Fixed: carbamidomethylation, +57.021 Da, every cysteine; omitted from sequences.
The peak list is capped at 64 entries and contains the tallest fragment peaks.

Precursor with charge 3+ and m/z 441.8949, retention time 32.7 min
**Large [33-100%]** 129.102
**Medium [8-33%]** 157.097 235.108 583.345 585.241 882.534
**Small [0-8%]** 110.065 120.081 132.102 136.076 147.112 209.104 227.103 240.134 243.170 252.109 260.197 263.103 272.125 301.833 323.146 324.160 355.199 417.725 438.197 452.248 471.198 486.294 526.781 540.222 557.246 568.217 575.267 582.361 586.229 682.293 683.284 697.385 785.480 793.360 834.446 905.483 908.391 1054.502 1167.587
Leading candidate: GVDFAHNPPQ[Deamidated]KL [strong, 90%]; or GVDFAHN[Deamidated]PPQKL [very weak, 5%]
Elemental formula: C60H90N16O18
Precursor error: +0.7 ppm
Cleavages seen: 9 of 11
Protein: Malate dehydrogenase (SMACR_07106, A0A8S8ZPP0)
Organism: Sordaria macrospora
Matched peaks (top candidate):
129.102  a2+
583.345  y5+
157.097  b2+
235.108  int. DF-CO
1167.587  y10+
471.198  int. DFAH
260.197  y2+
452.248  int. PPQ[Deamidated]K
252.109  int. HN
263.103  int. DF
697.385  y6+
486.294  y4+
209.104  int. AH
120.081  imm(F)
417.725  y7++
834.446  y7+
272.125  b3+
323.146  int. AHN
526.781  y9++
355.199  int. PQ[Deamidated]K
227.103  int. PQ[Deamidated]
243.170  y2-NH3+
905.483  y8+
132.102  y1+
438.197  int. NPPQ[Deamidated]

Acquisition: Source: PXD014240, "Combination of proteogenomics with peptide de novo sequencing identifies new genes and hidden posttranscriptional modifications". Source species: Sordaria macrospora. Conditions of this sample: strain: R19027 (wild type); genotype: wild type; genome: PRJNA391581; material: mycelium; time: 7 days; medium: BMM liquid medium; method: trypsin digestion, pH 8. Protease for the digest: trypsin.